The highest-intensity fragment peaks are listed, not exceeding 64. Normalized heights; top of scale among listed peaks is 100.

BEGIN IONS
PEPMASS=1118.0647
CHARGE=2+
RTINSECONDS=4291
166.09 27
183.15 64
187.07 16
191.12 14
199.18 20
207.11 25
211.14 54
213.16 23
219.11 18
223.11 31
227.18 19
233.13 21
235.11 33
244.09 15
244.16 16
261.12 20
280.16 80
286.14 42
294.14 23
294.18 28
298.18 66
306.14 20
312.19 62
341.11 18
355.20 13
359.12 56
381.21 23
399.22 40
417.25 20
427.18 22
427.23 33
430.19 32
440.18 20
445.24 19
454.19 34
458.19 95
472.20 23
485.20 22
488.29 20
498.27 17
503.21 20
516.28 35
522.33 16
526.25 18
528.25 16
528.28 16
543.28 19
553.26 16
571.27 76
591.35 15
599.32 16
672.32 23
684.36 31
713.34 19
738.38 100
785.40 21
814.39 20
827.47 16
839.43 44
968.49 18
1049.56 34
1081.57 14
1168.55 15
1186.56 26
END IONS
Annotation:
166.09,y1 +F
223.11,y2 +G
294.14,y3 +A
738.38,y7
839.43,y8 +T
1049.56,y10 +PI
244.09,b3 +GDA
359.12,b4 +D
458.19,b5 +V
571.27,b6 +I
684.36,b7 +I
785.40,b8 +T
1186.56,b13
341.11,b4-H2O
440.18,b5-H2O
553.26,b6-H2O
1168.55,b13-H2O
430.19,a5
543.28,a6
280.16,int PLS-H2O
286.14,int ADV
294.18,int PIT-H2O
298.18,int PLS
306.14,int SFA
312.19,int PIT
399.22,int ADVI
445.24,int PLSF
516.28,int PLSFA
522.33,int PITPL
Suggested sequence: GDADVIITGGSEAPITPLSFAGF, 99%
Mods: none; Chemical formula: C101H155N23O34; Matched intensity: 59%; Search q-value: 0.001; Neutral mass: 2234.115 Da; Peptide ends: one end was not made by the enzyme; Stretches of unproven order: G1-A3, G9-A13, P14-I15, P17-F20

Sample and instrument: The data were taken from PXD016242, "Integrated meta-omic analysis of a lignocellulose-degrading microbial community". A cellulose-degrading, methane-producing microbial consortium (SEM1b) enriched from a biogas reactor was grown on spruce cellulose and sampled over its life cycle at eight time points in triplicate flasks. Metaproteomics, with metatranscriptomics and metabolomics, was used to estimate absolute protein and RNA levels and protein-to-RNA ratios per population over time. Recorded for this sample: organism: SEM1b microbial consortium (Ruminiclostridium thermocellum, Coprothermobacter proteolyticus, Methanothermobacter thermautotrophicus and others); material: cells from culture; medium: spruce cellulose medium; time: 18 h. For digestion, trypsin was used. Instrument: Q Exactive; fragmentation: HCD.